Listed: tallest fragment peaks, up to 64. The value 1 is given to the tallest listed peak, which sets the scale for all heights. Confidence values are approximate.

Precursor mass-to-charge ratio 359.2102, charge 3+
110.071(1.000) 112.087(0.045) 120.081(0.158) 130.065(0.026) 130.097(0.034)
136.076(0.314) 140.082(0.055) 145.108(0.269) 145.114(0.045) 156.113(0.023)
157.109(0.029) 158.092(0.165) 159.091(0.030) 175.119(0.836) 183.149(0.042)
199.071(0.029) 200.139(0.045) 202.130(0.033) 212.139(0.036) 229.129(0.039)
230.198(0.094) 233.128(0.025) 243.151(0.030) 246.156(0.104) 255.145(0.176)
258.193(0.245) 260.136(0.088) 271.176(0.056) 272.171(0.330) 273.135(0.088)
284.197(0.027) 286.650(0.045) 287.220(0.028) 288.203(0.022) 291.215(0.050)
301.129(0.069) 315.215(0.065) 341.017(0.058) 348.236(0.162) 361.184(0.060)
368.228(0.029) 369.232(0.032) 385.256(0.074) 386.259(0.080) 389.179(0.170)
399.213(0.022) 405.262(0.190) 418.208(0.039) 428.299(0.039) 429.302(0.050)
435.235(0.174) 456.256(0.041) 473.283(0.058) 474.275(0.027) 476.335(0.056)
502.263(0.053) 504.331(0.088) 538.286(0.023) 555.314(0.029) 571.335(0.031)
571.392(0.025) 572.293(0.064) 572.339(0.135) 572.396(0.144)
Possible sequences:
1. [iTRAQ4plex]-IFVHYPR: very high, 99%
Mods: an iTRAQ 4-plex tag on the N-terminus
Molecular formula: C50[13C]3H78N13[15N]O10
Precursor mass error: -0.8 ppm
Matched intensity: 66%
Bond coverage: 6 of 6
Taxon: Mus musculus
Marked peaks:
110.071 imm H
112.087 imm R-NH3
120.081 imm F
136.076 imm Y
145.108 tag ion
157.109 y1-H2O
158.092 y1-NH3
175.119 y1
230.198 a1
255.145 y2-NH3
258.193 b1
272.171 y2
273.135 HY-CO internal
286.650 y4(2+)
301.129 HY internal
405.262 b2
418.208 y3-NH3
435.235 y3
476.335 a3
504.331 b3
572.293 y4

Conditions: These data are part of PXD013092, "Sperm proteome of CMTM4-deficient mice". Material from Mus musculus was analysed. The sample: material: sperm; itraq mix: Cmtm4 knockout and wild type. Digestion enzyme: trypsin. Measurements were performed with Q Exactive as the instrument.